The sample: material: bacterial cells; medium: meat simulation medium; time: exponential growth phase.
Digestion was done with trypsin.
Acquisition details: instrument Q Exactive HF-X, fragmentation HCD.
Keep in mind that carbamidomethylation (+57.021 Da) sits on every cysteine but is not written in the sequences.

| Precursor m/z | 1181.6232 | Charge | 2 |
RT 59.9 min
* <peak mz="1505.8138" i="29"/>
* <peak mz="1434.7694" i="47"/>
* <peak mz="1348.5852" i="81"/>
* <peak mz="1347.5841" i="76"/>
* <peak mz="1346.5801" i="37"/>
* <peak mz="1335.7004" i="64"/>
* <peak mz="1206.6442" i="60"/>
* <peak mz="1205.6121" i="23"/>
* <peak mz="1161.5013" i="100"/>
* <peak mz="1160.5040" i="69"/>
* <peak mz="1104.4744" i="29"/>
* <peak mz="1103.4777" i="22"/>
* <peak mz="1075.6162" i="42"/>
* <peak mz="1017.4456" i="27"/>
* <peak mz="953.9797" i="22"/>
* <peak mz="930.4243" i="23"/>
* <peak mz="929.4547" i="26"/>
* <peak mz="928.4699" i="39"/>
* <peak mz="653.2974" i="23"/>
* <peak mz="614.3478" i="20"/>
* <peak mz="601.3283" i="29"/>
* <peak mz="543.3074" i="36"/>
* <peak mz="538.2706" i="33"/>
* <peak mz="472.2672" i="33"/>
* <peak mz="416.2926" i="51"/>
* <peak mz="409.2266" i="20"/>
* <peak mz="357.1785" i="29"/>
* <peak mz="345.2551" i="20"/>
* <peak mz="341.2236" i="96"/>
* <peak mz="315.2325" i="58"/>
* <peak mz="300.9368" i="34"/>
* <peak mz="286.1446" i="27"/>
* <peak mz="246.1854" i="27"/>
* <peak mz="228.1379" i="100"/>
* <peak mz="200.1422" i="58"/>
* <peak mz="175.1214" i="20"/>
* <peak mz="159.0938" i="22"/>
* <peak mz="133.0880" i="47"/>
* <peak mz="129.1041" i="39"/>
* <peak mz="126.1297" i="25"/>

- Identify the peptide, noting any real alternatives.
  NIIMAADQAVEMSETTQIAVVK [99%]

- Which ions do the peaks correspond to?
  246.1854: y2; 345.2551: y3; 416.2926: y4; 1075.6162: y10; 1335.7004: y12; 1434.7694: y13; 1505.8138: y14; 228.1379: b2; 341.2236: b3; 472.2672: b4; 543.3074: b5; 614.3478: b6; 928.4699: b9; 129.1041: y1-H2O; 200.1422: a2

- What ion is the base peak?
  The ion observed at m/z 228.1379 is b2. It represents the first 2 residues (NI), charge 1+.

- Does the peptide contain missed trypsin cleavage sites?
  Missed cleavages: none.

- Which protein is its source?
  Putative enzyme structurally related to dihydroxyacetone/glyceraldehyde kinase (yloV, A0A2X0SGJ7, Brochothrix thermosphacta), residues 392 to 413; the same sequence is also encoded elsewhere (other genes: 1).